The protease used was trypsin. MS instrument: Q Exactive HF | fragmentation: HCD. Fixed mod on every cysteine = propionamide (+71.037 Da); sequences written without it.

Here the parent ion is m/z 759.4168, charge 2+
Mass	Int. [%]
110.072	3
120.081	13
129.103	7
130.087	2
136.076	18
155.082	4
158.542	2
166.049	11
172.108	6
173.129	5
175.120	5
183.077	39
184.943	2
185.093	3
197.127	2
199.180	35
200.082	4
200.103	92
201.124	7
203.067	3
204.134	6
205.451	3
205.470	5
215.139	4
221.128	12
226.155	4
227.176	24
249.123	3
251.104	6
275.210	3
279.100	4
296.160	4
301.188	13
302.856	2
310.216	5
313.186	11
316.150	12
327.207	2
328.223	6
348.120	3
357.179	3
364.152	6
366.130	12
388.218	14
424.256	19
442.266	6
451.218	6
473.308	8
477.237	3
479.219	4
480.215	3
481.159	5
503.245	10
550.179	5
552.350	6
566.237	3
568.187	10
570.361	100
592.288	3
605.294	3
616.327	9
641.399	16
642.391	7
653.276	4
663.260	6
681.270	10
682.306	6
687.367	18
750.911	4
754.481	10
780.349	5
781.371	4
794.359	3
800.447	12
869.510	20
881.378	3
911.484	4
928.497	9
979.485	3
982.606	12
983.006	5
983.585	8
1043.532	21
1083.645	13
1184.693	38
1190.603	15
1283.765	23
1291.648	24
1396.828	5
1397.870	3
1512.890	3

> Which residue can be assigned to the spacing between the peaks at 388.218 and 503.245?
The peaks are 115.027 apart, matching aspartate (D) with residue mass 115.027.

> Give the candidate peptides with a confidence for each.
ILTFDQLALDSPKG
Assignment confidence: confident, 99%
Alternatives: none

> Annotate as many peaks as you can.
{"199.180": "a2", "227.176": "b2", "1291.648": "y12", "1043.532": "y10", "687.367": "y7", "1190.603": "y11", "388.218": "y4", "301.188": "y3", "120.081": "imm(F)", "316.150": "int LDS", "800.447": "y8", "313.186": "int QLA", "503.245": "y5", "616.327": "y6", "204.134": "y2", "364.152": "int TFD", "328.223": "b3", "310.216": "b3-H2O", "911.484": "y9-NH3", "357.179": "int DQL", "477.237": "int LTFD"}

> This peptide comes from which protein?
Large ribosomal subunit protein eL18 (RPL18, Q07020), residues 120 to 133.

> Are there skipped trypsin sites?
No cut occurred after K13, so the count is 1.

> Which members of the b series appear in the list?
b2 and b3.